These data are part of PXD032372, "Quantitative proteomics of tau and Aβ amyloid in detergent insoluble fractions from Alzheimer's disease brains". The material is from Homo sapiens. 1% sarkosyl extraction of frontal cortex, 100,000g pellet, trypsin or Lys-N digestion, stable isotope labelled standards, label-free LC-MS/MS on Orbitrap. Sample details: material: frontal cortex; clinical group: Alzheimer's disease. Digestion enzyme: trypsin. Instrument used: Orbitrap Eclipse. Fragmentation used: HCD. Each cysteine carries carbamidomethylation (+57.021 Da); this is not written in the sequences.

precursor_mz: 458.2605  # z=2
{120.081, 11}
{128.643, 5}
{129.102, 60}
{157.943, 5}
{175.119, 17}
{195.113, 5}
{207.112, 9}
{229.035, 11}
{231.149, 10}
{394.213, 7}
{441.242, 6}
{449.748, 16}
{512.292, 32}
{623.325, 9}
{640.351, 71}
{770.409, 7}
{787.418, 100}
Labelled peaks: y6 at 787.418, y5 at 640.351, y4 at 512.292, y1 at 175.119, precursor-NH3++ at 449.748, Imm-F at 120.081, y5-NH3 at 623.325, y6++ at 394.213
Candidate: KFQSHIR
Estimated probability: 99%
Next best: n/a
Mods: none
Elemental formula: C41H66N14O10
Error: -2.4 ppm
Source protein: IQ motif and SEC7 domain-containing protein 2 (IQSEC2, Q5JU85)
Organism: Homo sapiens
Stretches of unproven order: S4-I6